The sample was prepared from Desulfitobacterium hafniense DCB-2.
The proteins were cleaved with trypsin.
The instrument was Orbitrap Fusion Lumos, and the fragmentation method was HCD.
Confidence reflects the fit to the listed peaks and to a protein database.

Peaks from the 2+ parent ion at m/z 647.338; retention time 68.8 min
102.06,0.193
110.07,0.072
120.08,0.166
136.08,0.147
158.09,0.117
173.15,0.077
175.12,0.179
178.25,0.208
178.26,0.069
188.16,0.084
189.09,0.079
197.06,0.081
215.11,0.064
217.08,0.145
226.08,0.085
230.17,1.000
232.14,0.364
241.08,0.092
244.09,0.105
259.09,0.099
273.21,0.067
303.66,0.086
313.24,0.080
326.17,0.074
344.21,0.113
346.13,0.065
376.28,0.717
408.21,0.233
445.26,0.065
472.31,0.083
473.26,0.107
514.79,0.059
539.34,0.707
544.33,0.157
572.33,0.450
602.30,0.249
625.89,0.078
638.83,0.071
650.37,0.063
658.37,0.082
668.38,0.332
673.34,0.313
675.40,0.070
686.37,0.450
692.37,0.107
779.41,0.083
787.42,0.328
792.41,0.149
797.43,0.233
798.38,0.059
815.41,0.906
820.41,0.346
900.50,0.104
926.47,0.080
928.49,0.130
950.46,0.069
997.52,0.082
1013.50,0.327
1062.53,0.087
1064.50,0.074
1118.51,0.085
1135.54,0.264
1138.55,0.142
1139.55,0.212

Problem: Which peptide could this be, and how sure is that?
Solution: {"[TMT6plex]-NEQ[Deamidated]AFIEGR": "near certain"}

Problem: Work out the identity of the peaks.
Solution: y1 at 175.12, y2 at 232.14, y6 at 692.37, y8 at 950.46, b1 at 344.21, b2 at 473.26, b3 at 602.30, b4 at 673.34, b5 at 820.41, b7 at 1062.53, y1-NH3 at 158.09, y2-NH3 at 215.11, a2 at 445.26, a5 at 792.41, precursor-NH3++ at 638.83, E immonium at 102.06, F immonium at 120.08, tag ion at 230.17

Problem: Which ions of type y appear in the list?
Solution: y1, y2, y6 and y8.

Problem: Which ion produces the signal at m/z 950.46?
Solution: Assignment for m/z 950.46: y8, i.e. the last 8 residues (EQAFIEGR), charge 1+.

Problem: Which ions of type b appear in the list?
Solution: b1, b2, b3, b4, b5 and b7.